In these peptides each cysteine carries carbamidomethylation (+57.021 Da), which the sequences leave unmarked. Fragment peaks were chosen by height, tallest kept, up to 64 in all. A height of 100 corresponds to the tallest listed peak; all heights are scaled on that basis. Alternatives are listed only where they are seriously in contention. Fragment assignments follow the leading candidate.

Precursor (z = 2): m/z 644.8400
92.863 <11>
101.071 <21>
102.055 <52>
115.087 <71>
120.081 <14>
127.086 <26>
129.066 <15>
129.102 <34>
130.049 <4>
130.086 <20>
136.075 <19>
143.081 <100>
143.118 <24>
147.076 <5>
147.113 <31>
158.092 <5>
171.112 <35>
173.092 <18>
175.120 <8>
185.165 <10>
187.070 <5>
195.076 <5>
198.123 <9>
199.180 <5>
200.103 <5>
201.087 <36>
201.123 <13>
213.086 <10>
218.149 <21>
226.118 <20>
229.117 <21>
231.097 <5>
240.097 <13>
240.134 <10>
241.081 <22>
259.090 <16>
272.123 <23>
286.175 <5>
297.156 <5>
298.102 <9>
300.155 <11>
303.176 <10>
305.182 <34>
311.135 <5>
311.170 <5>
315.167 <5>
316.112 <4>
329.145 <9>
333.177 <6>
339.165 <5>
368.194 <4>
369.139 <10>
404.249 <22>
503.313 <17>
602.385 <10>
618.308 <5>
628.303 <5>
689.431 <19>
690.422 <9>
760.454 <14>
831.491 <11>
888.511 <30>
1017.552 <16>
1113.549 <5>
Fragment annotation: 143.08: b2; 115.09: a2; 102.06: imm(E); 201.09: int AE; 305.18: y3; 129.10: y1-H2O; 147.11: y1; 888.51: y10; 272.12: b3; 241.08: int EE-H2O; 404.25: y4; 218.15: y2; 101.07: int GA-CO; 130.09: y1-NH3; 173.09: int AE-CO; 503.31: y5; 1017.55: y11; 259.09: int EE; 129.07: int GA; 760.45: y8; 201.12: y2-NH3; 831.49: y9; 602.39: y6; 298.10: int EEG-H2O; 329.15: int EGAA; 286.18: int SVV; 231.10: int EE-CO; 200.10: int GAA; 187.07: int EG; 316.11: int EEG
Putative IDs:
- AAEEGAASVVVSAK - 0.99
Modifications: none | Molecular formula: C54H93N15O21 | Theoretical neutral mass: 1287.6670 Da | Share of listed intensity explained: 66% | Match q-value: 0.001 | Protein match: Ribosome-binding ATPase YchF (ychF, A0A9W6GSP5) | Residues: 228-241

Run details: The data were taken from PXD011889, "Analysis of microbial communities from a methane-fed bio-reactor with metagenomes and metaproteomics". Microbial communities from a methane-fed bioreactor using selenate as the electron acceptor were studied to link community members to methane oxidation and selenate reduction. Metagenomes from biological replicates served as the protein database for metaproteomic detection of expressed proteins. Proteolysis was carried out with trypsin. Fragment spectra were generated by HCD and measured on Q Exactive Plus.